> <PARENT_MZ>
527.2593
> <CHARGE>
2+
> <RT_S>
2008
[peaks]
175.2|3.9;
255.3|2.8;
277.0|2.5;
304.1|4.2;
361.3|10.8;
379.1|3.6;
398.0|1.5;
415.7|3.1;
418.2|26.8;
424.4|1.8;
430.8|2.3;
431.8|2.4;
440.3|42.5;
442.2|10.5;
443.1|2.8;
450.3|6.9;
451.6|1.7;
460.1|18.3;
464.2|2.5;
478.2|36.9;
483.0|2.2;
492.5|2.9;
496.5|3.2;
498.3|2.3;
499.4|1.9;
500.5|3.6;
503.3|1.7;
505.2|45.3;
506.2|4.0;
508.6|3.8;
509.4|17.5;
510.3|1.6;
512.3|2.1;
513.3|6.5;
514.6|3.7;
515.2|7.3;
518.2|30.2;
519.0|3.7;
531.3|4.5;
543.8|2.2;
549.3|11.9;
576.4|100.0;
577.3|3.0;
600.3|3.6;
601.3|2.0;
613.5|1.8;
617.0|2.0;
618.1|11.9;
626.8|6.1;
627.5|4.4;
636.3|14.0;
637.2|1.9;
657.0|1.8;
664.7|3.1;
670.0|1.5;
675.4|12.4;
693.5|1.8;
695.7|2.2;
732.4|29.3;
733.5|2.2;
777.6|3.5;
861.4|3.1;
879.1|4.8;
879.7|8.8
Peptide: SSFGVASGWR 99%
Modified residues: none
Elemental formula: C47H68N14O14
Calculated monoisotopic mass: 1052.5039 Da
Precursor mass error: +0.1 ppm
Bond coverage: 7 of 9
Observed mass: 1052.504 Da
Marked peaks: b3-H2O at 304.1, y2 at 361.3, b4 at 379.1, y3 at 418.2, y8++ at 440.3, a5 at 450.3, b5-H2O at 460.1, b5 at 478.2, y4 at 505.2, y4 13C at 506.2, precursor-H2O++ at 518.2, b6-H2O at 531.3, b6 at 549.3, y5 at 576.4, y5 13C at 577.3, b7-H2O at 618.1, b7 at 636.3, b7 13C at 637.2, y6 at 675.4, y7 at 732.4, y7 13C at 733.5, y8 or b9 at 879.7

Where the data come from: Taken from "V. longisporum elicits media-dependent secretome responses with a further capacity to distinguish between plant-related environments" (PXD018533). This one is from Verticillium longisporum. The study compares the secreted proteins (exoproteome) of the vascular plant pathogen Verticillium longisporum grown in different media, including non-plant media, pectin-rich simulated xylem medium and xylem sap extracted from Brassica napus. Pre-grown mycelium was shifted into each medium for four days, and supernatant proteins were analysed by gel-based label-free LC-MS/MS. Proteins were subjected to digestion with trypsin. Tandem mass spectra were obtained on LTQ Orbitrap Velos by means of CID fragmentation. Fragments were measured at unit resolution, so match them within 0.5 m/z.